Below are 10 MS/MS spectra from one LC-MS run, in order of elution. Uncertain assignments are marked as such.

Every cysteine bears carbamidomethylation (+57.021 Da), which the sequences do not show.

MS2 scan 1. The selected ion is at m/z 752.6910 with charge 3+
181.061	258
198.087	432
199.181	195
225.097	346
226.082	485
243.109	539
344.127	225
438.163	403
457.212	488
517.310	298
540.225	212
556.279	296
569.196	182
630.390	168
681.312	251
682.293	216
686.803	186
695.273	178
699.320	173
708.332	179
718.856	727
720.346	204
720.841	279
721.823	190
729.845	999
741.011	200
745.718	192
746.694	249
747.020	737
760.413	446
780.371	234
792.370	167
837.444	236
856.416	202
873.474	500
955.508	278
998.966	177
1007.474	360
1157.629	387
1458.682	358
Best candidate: QNPDMLVPPETDHGTVENLK with a sodium ion in place of a proton (+21.982 Da) (unlocalised)
ID confidence: 40%
Runners-up: other, probability 60%
Assignments: [(729.845, "y13^2"), (747.020, "precursor-NH3^3"), (243.109, "b2"), (457.212, "int. PDML"), (226.082, "b2-NH3"), (760.413, "y7"), (438.163, "b4-NH3"), (1007.474, "y18^2"), (1458.682, "y13"), (225.097, "b2-H2O"), (556.279, "int. PDMLV"), (720.841, "y13-H2O^2"), (681.312, "y12^2"), (746.694, "precursor-H2O^3"), (780.371, "b7-H2O"), (344.127, "int. PDM"), (682.293, "b6-NH3"), (569.196, "b5-NH3"), (998.966, "y18-NH3^2"), (699.320, "b6")]

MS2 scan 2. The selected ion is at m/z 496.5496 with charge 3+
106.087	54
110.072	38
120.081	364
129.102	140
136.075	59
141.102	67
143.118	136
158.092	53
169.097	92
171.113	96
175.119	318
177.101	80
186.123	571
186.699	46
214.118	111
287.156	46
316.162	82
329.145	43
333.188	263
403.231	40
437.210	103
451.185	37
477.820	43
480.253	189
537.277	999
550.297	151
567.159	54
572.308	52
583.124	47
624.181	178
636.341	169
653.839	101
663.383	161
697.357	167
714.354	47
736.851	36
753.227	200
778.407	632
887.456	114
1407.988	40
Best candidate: VALDDGEVVGFSAR plus an iron(III) ion in place of three protons (+52.911 Da), site not determined
ID confidence: 90%
Assignments: [(537.277, "y5"), (120.081, "F immonium"), (175.119, "y1"), (333.188, "y3"), (753.227, "b7"), (480.253, "y4"), (624.181, "b6"), (636.341, "y6"), (143.118, "a2"), (171.113, "b2"), (316.162, "y3-NH3"), (567.159, "b5"), (158.092, "y1-NH3"), (403.231, "int. VVGF")]

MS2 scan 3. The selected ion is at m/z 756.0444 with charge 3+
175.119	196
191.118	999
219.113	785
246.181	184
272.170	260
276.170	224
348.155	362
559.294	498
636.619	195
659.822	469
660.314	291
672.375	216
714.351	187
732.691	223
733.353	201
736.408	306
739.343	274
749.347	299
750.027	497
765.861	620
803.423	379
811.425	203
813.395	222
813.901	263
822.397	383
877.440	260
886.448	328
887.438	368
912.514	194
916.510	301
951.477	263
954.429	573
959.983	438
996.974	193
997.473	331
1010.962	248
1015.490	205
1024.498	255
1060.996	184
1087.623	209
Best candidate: AFEFKLPDIGEGIHEGEIVK + a potassium ion in place of a proton (+37.956 Da) (site open)
ID confidence: 40%
Runners-up: other, probability 60%
Assignments: [(191.118, "a2"), (219.113, "b2"), (765.861, "y14^2"), (954.429, "b17^2"), (750.027, "precursor-H2O^3"), (659.822, "y12^2"), (959.983, "y17^2"), (822.397, "y15^2"), (348.155, "b3"), (886.448, "y16^2"), (736.408, "b6"), (813.901, "y15-NH3^2"), (951.477, "y17-NH3^2"), (877.440, "y16-H2O^2"), (1024.498, "y18^2"), (1010.962, "b18^2"), (276.170, "int. FK"), (813.395, "y15-H2O^2"), (1015.490, "y18-H2O^2"), (811.425, "y7"), (246.181, "y2")]

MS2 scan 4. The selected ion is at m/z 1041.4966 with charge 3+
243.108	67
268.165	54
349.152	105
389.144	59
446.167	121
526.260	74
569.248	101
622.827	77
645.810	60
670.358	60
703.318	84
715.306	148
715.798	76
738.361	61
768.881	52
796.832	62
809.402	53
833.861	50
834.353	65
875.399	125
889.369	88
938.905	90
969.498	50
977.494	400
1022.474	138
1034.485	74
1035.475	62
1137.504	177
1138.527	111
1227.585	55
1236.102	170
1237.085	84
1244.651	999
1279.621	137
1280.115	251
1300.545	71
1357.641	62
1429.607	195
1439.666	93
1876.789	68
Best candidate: HHDVDVTAFDYEYGQVPGLPAAYLADEK as its M+2 isotope
ID confidence: 90%
Assignments: [(1244.651, "y12"), (977.494, "y9"), (1429.607, "b12"), (1137.504, "b10"), (715.306, "b12^2"), (1022.474, "b9"), (875.399, "b8"), (349.152, "int. YGQ"), (569.248, "b10^2"), (938.905, "b16^2"), (889.369, "b15^2"), (703.318, "b6"), (622.827, "y12^2"), (1300.545, "b11"), (1876.789, "b16"), (796.832, "b13^2"), (1357.641, "y25-NH3^2"), (738.361, "y6"), (268.165, "int. PGL"), (809.402, "y7")]

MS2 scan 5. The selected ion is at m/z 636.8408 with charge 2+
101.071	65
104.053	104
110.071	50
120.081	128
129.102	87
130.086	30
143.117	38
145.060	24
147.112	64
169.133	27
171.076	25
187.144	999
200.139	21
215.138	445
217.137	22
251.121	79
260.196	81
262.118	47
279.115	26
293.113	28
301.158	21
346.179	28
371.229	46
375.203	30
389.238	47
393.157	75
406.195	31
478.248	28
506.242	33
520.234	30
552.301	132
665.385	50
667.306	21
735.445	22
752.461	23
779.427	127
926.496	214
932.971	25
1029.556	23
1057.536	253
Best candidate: TLMFNIYELK as its M+1 isotope
ID confidence: 99%
Assignments: [(187.144, "a2"), (215.138, "b2"), (1057.536, "y8"), (926.496, "y7"), (552.301, "y4"), (120.081, "F immonium"), (779.427, "y6"), (104.053, "M immonium"), (129.102, "y1-H2O"), (260.196, "y2"), (251.121, "int. MF-CO"), (393.157, "int. MFN"), (147.112, "y1"), (665.385, "y5"), (389.238, "y3"), (262.118, "int. FN"), (371.229, "y3-H2O"), (506.242, "int. LMFN"), (406.195, "int. IYE"), (130.086, "y1-NH3"), (375.203, "int. FNI"), (293.113, "int. YE"), (346.179, "b3"), (279.115, "int. MF")]

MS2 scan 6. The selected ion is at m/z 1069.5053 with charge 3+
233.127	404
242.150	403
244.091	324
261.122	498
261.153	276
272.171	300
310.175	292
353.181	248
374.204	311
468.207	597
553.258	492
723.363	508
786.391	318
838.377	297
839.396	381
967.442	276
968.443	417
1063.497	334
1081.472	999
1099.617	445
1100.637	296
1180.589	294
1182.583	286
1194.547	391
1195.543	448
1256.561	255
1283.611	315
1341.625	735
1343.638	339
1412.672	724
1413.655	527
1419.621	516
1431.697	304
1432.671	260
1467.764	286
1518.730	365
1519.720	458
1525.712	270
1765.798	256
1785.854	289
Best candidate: TKSYDAFESINYPYIAFINEDGIEYNK as its M+2 isotope
ID confidence: 90%
Assignments: [(1081.472, "y9"), (1341.625, "y11"), (1412.672, "y12"), (1419.621, "b12"), (723.363, "y6"), (553.258, "y4"), (1195.543, "y10 M+1"), (968.443, "y8 M+1"), (1194.547, "y10"), (374.204, "int. PYI"), (838.377, "y7"), (1785.854, "y15"), (261.153, "y2"), (967.442, "y8"), (1256.561, "b11"), (353.181, "y6-H2O^2")]

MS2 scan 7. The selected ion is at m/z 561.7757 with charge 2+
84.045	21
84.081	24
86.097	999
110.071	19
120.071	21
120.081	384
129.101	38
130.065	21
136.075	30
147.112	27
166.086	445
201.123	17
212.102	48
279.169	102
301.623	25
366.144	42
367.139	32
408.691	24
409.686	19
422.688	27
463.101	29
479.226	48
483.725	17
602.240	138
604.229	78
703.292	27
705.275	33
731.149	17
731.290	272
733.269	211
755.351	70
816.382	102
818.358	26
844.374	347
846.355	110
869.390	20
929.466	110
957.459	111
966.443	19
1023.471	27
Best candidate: VGPNPDELLF with a sodium ion in place of a proton (+21.982 Da) (unlocalised)
ID confidence: 90%
Assignments: [(86.097, "L/I immonium"), (166.086, "y1"), (120.081, "F immonium"), (844.374, "b8"), (731.290, "b7"), (957.459, "b9"), (929.466, "a9"), (279.169, "y2"), (816.382, "a8"), (755.351, "y6"), (212.102, "int. PN"), (129.101, "a2"), (703.292, "a7"), (1023.471, "y9"), (869.390, "y7"), (966.443, "y8")]

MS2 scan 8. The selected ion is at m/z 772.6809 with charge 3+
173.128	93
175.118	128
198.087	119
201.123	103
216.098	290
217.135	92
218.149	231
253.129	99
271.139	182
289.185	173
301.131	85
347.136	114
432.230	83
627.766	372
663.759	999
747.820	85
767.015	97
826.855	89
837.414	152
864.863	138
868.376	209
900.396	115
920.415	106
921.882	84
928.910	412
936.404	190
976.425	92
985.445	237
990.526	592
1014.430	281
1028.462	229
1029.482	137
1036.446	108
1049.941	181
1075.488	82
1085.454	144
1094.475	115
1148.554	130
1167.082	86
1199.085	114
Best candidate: AGSMIGFFFTNDPVVNYEAAK with a calcium ion in place of two protons (+37.947 Da) (unlocalised)
ID confidence: 40%
Runners-up: other, probability 60%
Assignments: [(990.526, "y9"), (928.910, "y16^2"), (216.098, "b3"), (985.445, "y17^2"), (218.149, "y2"), (289.185, "y3"), (198.087, "b3-H2O"), (1094.475, "y19^2"), (900.396, "y15^2"), (347.136, "b4"), (201.123, "y2-NH3"), (767.015, "precursor-NH3^3"), (976.425, "y17-H2O^2"), (826.855, "y14^2")]

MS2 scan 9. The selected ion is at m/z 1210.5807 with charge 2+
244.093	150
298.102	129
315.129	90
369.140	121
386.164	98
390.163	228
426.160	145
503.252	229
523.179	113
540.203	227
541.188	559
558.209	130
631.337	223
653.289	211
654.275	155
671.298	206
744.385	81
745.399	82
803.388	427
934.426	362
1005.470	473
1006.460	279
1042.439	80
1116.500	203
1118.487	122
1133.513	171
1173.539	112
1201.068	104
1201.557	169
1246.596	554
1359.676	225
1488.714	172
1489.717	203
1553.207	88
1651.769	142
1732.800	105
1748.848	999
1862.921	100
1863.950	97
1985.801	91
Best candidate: QGEAGDLPYEILQAMGDQENIK as its M+1 isotope
ID confidence: 99%
Assignments: [(1748.848, "y15"), (541.188, "b6-NH3"), (1246.596, "y11"), (1005.470, "y9"), (803.388, "y7"), (934.426, "y8"), (390.163, "int. PYE"), (540.203, "b6-H2O"), (1359.676, "y12"), (631.337, "y5"), (653.289, "b7-H2O"), (671.298, "b7"), (1116.500, "y10-NH3"), (1489.717, "y13 M+1"), (1488.714, "y13"), (1133.513, "y10"), (1201.557, "precursor-NH3^2"), (654.275, "b7-NH3"), (244.093, "int. DQ"), (426.160, "b5-NH3"), (1651.769, "y14"), (558.209, "b6"), (298.102, "b3-NH3"), (369.140, "b4-NH3"), (1173.539, "b11"), (1201.068, "precursor-H2O^2"), (386.164, "b4"), (315.129, "b3"), (744.385, "int. PYEILQ"), (1042.439, "b10-H2O")]

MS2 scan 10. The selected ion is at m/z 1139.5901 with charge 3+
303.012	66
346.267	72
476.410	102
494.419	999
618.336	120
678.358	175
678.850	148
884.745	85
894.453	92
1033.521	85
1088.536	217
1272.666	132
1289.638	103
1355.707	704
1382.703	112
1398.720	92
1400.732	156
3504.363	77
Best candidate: GIEVVELATATPTLM[+15.9949]MGESLPGIANGIDGSIWR as its M+2 isotope
ID confidence: 30%
Runners-up: GIEVVELATATPTLMM[+15.9949]GESLPGIANGIDGSIWR as its M+2 isotope, probability 30%; other, probability 40%
These differ only in where the modification sits.
Assignments for the leading candidate: [(1355.707, "y13"), (1088.536, "y10"), (678.358, "y13^2"), (618.336, "y5")]

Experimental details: Sampled organism(s): Bacillus atrophaeus ATCC 9372. Sample details: strain: ATCC 9372; material: spores; extract: SDS-PAGE single band, trypsin digest. The protease here was trypsin. The measurements were made on Q Exactive HF.